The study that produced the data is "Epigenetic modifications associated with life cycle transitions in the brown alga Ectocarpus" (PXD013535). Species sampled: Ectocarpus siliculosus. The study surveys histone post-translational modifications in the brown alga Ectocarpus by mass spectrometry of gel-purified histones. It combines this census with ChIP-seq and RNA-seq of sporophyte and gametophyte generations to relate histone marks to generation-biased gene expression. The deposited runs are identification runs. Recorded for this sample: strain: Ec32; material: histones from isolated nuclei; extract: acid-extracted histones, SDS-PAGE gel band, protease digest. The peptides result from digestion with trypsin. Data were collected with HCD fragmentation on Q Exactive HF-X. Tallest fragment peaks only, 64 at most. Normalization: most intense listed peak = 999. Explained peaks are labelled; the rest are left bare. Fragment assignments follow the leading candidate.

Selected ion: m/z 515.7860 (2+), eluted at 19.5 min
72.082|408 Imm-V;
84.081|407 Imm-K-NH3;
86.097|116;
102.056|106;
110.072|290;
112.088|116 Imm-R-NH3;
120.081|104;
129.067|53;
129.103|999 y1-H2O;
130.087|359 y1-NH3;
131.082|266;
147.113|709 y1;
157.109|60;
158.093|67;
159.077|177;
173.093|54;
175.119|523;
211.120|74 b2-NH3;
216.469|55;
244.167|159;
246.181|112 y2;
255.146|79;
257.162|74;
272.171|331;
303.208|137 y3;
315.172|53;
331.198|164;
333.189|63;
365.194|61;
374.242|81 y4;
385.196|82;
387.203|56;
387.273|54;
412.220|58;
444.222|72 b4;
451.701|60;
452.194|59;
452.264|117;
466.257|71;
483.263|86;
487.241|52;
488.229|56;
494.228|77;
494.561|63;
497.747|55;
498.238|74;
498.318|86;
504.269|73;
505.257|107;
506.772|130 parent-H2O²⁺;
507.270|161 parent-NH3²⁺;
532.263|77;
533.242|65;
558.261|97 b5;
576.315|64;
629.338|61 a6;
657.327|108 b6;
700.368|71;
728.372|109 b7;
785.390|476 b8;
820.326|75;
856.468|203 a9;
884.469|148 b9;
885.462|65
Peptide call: ARTDNVAGVK (prob. 99%)
Modifications: none; Elemental formula: C42H75N15O15; Calculated monoisotopic mass: 1029.5567 Da; Matched intensity: 52%; Species: Ectocarpus siliculosus; Observed mass: 1029.557 Da